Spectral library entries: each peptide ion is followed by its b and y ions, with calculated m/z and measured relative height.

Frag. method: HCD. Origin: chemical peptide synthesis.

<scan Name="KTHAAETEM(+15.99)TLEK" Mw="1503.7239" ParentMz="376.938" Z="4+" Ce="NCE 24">
<moz>389.239 434.712 370.190 490.287 276.155 147.113 637.323 638.326 367.209 508.229 319.666 739.373 255.145 438.246 184.108 558.753</moz>
<I>100 91 89 87 74 52 28 28 24 24 20 17 7 7 4 4</I>
<assignment>"y3" "b8²⁺" "b7²⁺" "y4" "y2" "y1" "y5" "b6" "b3" "b9²⁺" "b6²⁺" "b7" "b5²⁺" "b4" "b3²⁺" "b10²⁺"</assignment>
</scan>

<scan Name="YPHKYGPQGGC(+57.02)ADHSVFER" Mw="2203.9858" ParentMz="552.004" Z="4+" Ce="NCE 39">
<moz>637.330 175.119 550.298 451.230 774.389 617.767 226.119 387.698 730.323 889.416 758.833 1234.527 261.123 960.453 840.365 486.240 304.162 480.730 560.746 589.256 398.182 648.964 1177.505 445.212 603.278 1120.484 526.277 904.413 1362.586 681.796 746.362 971.473 716.309</moz>
<I>100 70 48 45 42 35 22 22 16 16 15 15 12 12 10 9 7 7 7 7 6 6 6 5 5 5 4 4 4 3 3 3 2</I>
<assignment>"y5" "y1" "y4" "y3" "y6" "y11²⁺" "y3²⁺" "y6²⁺" "y13²⁺" "y7" "y14²⁺" "y11" "b2" "y8" "y15²⁺" "b8²⁺" "y2" "y8²⁺" "y9²⁺" "y10²⁺" "b3" "y17³⁺" "y10" "y7²⁺" "y16³⁺" "y9" "b4" "y16²⁺" "y12" "y12²⁺" "b6" "b8" "b13²⁺"</assignment>
</scan>

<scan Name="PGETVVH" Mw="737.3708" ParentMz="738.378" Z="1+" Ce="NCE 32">
<moz>484.240 284.124 385.172 156.077 255.145 583.309 155.081 354.214 455.261</moz>
<I>100 78 71 66 60 49 17 14 9</I>
<assignment>"b5" "b3" "b4" "y1" "y2" "b6" "b2" "y3" "y4"</assignment>
</scan>

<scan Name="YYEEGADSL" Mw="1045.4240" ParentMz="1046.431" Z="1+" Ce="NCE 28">
<moz>327.134 456.177 828.305 591.262 585.219 713.278 915.337 720.305 462.219 334.161 219.134 642.241</moz>
<I>100 82 55 49 46 36 29 25 18 16 13 12</I>
<assignment>"b2" "b3" "b7" "y6" "b4" "b6" "b8" "y7" "y5" "y3" "y2" "b5"</assignment>
</scan>

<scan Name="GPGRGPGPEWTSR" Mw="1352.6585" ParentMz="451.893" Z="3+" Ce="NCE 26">
<moz>600.299 549.278 579.300 363.199 388.190 403.201 678.321 338.680 805.395 155.081 425.226 290.154 832.395 262.151 775.373 261.643 522.278 275.143 368.204 496.241 648.826 175.119 465.227 493.738 571.789 212.103 546.765 986.469</moz>
<I>100 62 45 30 27 27 23 18 12 10 10 8 8 7 7 6 6 5 5 5 5 4 3 2 2 1 1 1</I>
<assignment>"y11²⁺" "y4" "b7" "y3" "y6²⁺" "b9²⁺" "y5" "b8²⁺" "b9" "b2" "b5" "b7²⁺" "y7" "y2" "y6" "b6²⁺" "b6" "y4²⁺" "b4" "b10²⁺" "y12²⁺" "y1" "y8²⁺" "y9²⁺" "y10²⁺" "b3" "b11²⁺" "y9"</assignment>
</scan>

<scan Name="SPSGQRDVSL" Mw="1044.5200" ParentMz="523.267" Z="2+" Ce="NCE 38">
<moz>861.442 774.410 185.092 728.332 219.134 132.102 479.751 827.401 364.670 414.204 589.330 717.389 958.495 272.124 457.204 914.433 613.305 457.720</moz>
<I>100 39 34 25 23 19 11 9 7 6 6 6 6 4 4 4 2 1</I>
<assignment>"y8" "y7" "b2" "b7" "y2" "y1" "y9²⁺" "b8" "b7²⁺" "b8²⁺" "y5" "y6" "y9" "b3" "b5" "b9" "b6" "b9²⁺"</assignment>
</scan>

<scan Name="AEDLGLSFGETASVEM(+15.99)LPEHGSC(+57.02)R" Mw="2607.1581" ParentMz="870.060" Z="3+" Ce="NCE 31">
<moz>842.357 316.114 888.388 1005.438 616.262 1231.519 201.087 479.203 961.922 955.441 1090.491 486.219 1417.620 1330.588 795.356 1278.585 1488.657 709.314 1102.477 175.119 745.305 744.832 422.182 599.304 429.198</moz>
<I>100 44 37 36 31 26 22 22 18 17 17 16 16 15 12 12 12 11 11 6 6 5 4 4 3</I>
<assignment>"y7" "b3" "y16²⁺" "y18²⁺" "y5" "y10" "b2" "y4" "y17²⁺" "y8" "y20²⁺" "b5" "y12" "y11" "y14²⁺" "b13" "y13" "y12²⁺" "y9" "y1" "y6" "y13²⁺" "y3" "b6" "b4"</assignment>
</scan>